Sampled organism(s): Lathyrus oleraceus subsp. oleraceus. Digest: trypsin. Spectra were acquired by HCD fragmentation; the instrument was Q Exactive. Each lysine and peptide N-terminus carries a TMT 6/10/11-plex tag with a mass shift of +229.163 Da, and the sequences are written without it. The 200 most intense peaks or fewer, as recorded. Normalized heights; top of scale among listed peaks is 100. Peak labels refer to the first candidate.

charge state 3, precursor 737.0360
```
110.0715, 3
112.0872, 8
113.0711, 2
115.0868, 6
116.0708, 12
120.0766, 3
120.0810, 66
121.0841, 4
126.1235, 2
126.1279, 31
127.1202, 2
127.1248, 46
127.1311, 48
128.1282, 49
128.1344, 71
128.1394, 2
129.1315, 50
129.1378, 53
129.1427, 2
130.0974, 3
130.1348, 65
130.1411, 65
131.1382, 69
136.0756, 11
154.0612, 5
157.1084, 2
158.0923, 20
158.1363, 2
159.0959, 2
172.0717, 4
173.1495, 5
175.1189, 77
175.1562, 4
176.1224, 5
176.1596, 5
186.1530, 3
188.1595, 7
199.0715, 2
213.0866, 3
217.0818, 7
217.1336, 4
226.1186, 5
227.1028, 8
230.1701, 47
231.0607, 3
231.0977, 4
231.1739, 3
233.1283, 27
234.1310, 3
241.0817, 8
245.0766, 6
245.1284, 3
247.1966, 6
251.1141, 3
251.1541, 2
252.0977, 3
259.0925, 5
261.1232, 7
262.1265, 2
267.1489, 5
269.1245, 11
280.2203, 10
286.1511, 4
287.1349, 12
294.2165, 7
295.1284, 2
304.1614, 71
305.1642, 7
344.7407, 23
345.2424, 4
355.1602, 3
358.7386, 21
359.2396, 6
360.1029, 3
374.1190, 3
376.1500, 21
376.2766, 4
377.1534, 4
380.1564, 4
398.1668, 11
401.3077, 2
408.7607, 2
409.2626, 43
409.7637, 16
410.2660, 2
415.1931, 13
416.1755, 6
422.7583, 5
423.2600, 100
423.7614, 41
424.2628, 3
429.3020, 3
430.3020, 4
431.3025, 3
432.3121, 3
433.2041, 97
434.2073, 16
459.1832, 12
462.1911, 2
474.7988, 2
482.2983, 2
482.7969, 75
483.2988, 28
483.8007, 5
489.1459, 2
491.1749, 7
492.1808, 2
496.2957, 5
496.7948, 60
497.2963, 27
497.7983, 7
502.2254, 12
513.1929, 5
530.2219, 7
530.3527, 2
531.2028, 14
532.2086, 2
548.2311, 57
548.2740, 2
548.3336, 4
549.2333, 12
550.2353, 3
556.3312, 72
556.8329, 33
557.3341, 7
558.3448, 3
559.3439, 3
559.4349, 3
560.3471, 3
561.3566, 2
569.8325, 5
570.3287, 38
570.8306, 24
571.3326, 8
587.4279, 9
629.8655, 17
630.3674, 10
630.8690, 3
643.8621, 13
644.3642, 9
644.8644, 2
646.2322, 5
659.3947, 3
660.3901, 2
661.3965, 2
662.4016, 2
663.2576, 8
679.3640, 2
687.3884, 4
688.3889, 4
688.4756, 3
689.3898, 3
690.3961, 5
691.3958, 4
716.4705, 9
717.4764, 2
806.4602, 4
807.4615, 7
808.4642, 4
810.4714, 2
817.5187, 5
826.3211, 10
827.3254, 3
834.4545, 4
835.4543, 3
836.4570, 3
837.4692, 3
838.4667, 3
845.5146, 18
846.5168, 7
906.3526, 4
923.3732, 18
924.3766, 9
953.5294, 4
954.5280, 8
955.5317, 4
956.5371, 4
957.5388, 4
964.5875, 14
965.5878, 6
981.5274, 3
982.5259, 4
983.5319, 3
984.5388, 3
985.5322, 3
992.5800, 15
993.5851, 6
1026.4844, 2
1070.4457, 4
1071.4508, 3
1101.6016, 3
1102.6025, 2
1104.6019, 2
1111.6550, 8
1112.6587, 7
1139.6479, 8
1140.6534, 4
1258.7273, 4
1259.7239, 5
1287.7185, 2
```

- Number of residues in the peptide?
  Length: 13 residues.

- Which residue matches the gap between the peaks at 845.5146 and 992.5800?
  For a gap of 147.0654, the match is phenylalanine (F), with residue mass 147.0684.

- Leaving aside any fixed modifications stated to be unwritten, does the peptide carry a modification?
  Modified: yes (deamidation on N10).

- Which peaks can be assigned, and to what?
  y1 (175.1189), y2 (304.1614), y3 (433.2041), y4 (548.2311), y5 (663.2576), y6 (826.3211), y7 (923.3732), y7++ (462.1911), y8 (1070.4457), b1 (587.4279), b1++ (294.2165), b2 (716.4705), b2++ (358.7386), b3 (845.5146), b3++ (423.2600), b4 (992.5800), b4++ (496.7948), b5 (1139.6479), b5++ (570.3287), b6++ (643.8621), y1-H2O (157.1084), y1-NH3 (158.0923), y2-H2O (286.1511), y2-NH3 (287.1349), y3-H2O (415.1931), y3-NH3 (416.1755), y4-H2O (530.2219), y4-NH3 (531.2028), y5-NH3 (646.2322), y7-NH3 (906.3526), a1 (559.4349), a2 (688.4756), a3 (817.5187), a4 (964.5875), a5 (1111.6550), internal-N(deam)E-CO (217.0818), internal-FP-CO (217.1336), internal-DN(deam) (231.0607), internal-EE-CO (231.0977), internal-PY-CO (233.1283), internal-EE-H2O (241.0817), internal-N(deam)E (245.0766), internal-FP (245.1284), internal-EE (259.0925), internal-PY (261.1232), internal-DN(deam)E (360.1029), internal-N(deam)EE (374.1190), internal-PYD (376.1500), internal-DN(deam)EE (489.1459), internal-PYDN(deam) (491.1749), imm(R-NH3) (112.0872), imm(F) (120.0810), imm(Y) (136.0756), tag ion (230.1701), reporter (126.1235), reporter (126.1279), reporter (127.1202), reporter (127.1248), reporter (127.1311), reporter (128.1282), reporter (128.1344), reporter (128.1394), reporter (129.1315), reporter (129.1378), reporter (129.1427), reporter (130.1348), reporter (130.1411), reporter (131.1382), imm(F) isotope (121.0841), y1-NH3 isotope (159.0959), y1 isotope (176.1224), tag ion isotope (231.1739), internal-PY-CO isotope (234.1310), internal-PY isotope (262.1265), y2 isotope (305.1642), b2++ isotope (359.2396), internal-PYD isotope (377.1534), b3++ isotope (423.7614), b3++ 2nd isotope (424.2628), y3 isotope (434.2073), internal-PYDN(deam) isotope (492.1808), b4++ isotope (497.2963), b4++ 2nd isotope (497.7983), y4-NH3 isotope (532.2086), y4 isotope (549.2333), y4 2nd isotope (550.2353), b5++ isotope (570.8306), b5++ 2nd isotope (571.3326), b6++ isotope (644.3642), b6++ 2nd isotope (644.8644), b2 isotope (717.4764), y6 isotope (827.3254), b3 isotope (846.5168), y7 isotope (924.3766), a4 isotope (965.5878), b4 isotope (993.5851), y8 isotope (1071.4508), a5 isotope (1112.6587), b5 isotope (1140.6534)

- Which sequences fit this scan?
  KEEFFFPYDN(deam)EER, firm

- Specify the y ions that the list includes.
  y1, y2, y3, y4, y5, y6, y7 and y8.

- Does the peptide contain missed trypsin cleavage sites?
  1; cleavage was missed after K1.

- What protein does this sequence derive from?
  p54 protein (p54, O49927, Pisum sativum), residues 462 to 474.

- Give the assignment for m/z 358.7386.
  The peak at m/z 358.7386 belongs to b2++, i.e. the first 2 residues (KE), charge 2+.